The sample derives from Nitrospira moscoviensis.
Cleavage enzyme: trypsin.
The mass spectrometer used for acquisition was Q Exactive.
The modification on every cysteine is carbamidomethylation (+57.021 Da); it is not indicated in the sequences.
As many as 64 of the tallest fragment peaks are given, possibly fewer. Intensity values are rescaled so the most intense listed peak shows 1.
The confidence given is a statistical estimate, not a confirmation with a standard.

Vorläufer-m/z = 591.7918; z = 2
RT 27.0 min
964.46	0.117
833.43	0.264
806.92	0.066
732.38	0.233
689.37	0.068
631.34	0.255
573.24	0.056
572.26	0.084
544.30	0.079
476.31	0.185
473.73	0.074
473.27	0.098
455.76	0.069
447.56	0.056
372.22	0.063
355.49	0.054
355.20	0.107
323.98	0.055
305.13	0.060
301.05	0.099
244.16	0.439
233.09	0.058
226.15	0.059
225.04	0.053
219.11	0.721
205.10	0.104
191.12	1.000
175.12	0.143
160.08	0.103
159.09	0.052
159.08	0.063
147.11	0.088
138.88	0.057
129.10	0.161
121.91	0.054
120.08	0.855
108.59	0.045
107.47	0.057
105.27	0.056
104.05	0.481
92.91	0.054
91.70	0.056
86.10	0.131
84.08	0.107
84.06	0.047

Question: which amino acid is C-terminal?
Residue: lysine (K).

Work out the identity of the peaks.
  147.11 y1
  244.16 y2
  372.22 y3
  473.27 y4
  544.30 y5
  631.34 y6
  732.38 y7
  833.43 y8
  964.46 y9
  219.11 b2
  129.10 y1-H2O
  226.15 y2-H2O
  355.20 y3-NH3
  473.73 y9-H2O^2
  191.12 a2
  159.08 int(SA)
  205.10 int(MT-CO)
  233.09 int(MT)
  84.08 imm(K-NH3)
  104.05 imm(M)
  120.08 imm(F)

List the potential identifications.
AFMTTSATQPK
Reliability: 99%